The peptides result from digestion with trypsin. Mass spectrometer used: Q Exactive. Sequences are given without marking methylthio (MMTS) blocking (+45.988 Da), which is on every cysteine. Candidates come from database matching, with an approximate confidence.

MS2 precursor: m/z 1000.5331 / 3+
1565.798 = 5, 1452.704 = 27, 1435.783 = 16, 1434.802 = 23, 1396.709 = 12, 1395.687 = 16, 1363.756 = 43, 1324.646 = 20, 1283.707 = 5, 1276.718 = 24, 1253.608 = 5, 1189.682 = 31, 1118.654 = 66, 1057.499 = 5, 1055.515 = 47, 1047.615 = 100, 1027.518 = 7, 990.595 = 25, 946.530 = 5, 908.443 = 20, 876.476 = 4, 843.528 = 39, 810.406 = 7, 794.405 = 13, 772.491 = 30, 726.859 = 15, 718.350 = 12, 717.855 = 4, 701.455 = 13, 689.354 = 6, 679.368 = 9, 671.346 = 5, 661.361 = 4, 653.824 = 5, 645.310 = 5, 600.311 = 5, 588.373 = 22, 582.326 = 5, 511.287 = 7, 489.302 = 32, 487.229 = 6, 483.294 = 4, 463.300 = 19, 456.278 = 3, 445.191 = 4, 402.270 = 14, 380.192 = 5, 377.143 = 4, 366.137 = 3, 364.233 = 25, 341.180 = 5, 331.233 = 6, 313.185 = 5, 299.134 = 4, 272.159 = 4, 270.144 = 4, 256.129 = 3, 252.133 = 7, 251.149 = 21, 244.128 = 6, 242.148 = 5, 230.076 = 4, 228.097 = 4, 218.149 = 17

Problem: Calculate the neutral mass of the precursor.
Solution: 2998.577 Da; that is (m/z − 1.00728) times 3.

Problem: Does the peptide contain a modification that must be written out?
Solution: Yes, namely deamidation on N7.

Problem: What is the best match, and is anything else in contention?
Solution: LHIVSEN(+0.98)NFPTAAGLASSAAGFAALVSAIAK
Estimated confidence: very likely, 90%
Other possibilities: LHIVSENN(+0.98)FPTAAGLASSAAGFAALVSAIAK (long shot, 5%)
The doubt is over which residue is modified.

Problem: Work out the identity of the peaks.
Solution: {"218.149": "y2", "230.076": "internal-N(+0.98)N", "242.148": "internal-AGL", "244.128": "internal-TAA", "251.149": "b2", "252.133": "internal-PTA-H2O", "270.144": "internal-PTA", "272.159": "internal-LAS", "313.185": "internal-AAGL", "331.233": "y3", "341.180": "internal-PTAA", "364.233": "b3", "377.143": "internal-N(+0.98)NF", "402.270": "y4", "463.300": "b4", "489.302": "y5", "511.287": "internal-PTAAGL", "588.373": "y6", "653.824": "b12-H2O 2+", "661.361": "b6-H2O", "679.368": "b6", "701.455": "y7", "717.855": "b14-H2O 2+", "718.350": "b14-NH3 2+", "726.859": "b14 2+", "772.491": "y8", "794.405": "b7", "810.406": "b16-NH3 2+", "843.528": "y9", "908.443": "b8", "990.595": "y10", "1027.518": "a9", "1047.615": "y11", "1055.515": "b9", "1118.654": "y12", "1189.682": "y13", "1253.608": "b11", "1276.718": "y14", "1324.646": "b12", "1363.756": "y15", "1395.687": "b13", "1434.802": "y16", "1452.704": "b14", "1565.798": "b15"}

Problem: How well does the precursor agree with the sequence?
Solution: The theoretical value, m/z 1000.5327, yields a relative error of +0.4 ppm.

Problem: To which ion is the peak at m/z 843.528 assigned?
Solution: m/z 843.528 represents y9, namely the last 9 residues (AALVSAIAK), charge 1+.